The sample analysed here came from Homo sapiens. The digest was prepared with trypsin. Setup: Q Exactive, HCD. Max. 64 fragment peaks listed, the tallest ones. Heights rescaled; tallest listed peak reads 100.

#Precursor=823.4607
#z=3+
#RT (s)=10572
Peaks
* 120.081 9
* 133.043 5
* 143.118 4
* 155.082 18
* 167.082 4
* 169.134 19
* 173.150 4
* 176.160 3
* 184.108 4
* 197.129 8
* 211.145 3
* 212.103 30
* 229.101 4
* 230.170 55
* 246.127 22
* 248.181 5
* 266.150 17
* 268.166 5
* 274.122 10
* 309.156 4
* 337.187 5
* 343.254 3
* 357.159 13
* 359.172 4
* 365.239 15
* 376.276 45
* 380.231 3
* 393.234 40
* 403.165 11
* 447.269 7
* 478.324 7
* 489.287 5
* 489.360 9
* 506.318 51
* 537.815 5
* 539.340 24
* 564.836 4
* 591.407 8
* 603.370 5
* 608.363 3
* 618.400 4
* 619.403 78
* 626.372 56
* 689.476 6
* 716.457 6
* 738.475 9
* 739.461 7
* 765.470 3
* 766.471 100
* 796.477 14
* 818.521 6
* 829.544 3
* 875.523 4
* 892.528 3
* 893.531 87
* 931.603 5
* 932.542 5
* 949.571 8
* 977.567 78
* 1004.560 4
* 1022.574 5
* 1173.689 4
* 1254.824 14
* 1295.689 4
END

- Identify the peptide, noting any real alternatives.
  [TMT6plex]-YLIFPNPVC[Carbamidomethyl]LEPGISYK[TMT6plex], firm

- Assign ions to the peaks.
  F immonium at 120.081 | C(cam) immonium at 133.043 | PG internal at 155.082 | PV-CO internal at 169.134 | PN-CO internal at 184.108 | PV internal at 197.129 | PN internal at 212.103 | whole tag at 230.170 | C[Carbamidomethyl]L-CO internal at 246.127 | PGI internal at 268.166 | C[Carbamidomethyl]L internal at 274.122 | PNP internal at 309.156 | PVC[Carbamidomethyl] internal at 357.159 | FPN internal at 359.172 | a1 at 365.239 | y1 at 376.276 | b1 at 393.234 | C[Carbamidomethyl]LE internal at 403.165 | y6²⁺ at 447.269 | a2 at 478.324 | b2 at 506.318 | y2 at 539.340 | a3 at 591.407 | y3-H2O at 608.363 | b3 at 619.403 | y3 at 626.372 | a4 at 738.475 | y4 at 739.461 | b4 at 766.471 | y5 at 796.477 | y6-H2O at 875.523 | y6 at 893.531 | a6 at 949.571 | b6 at 977.567 | y7-H2O at 1004.560 | y7 at 1022.574 | b8 at 1173.689 | y9 at 1295.689

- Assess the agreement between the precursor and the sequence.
  The deviation from the calculated m/z of 823.4603 is +0.5 ppm.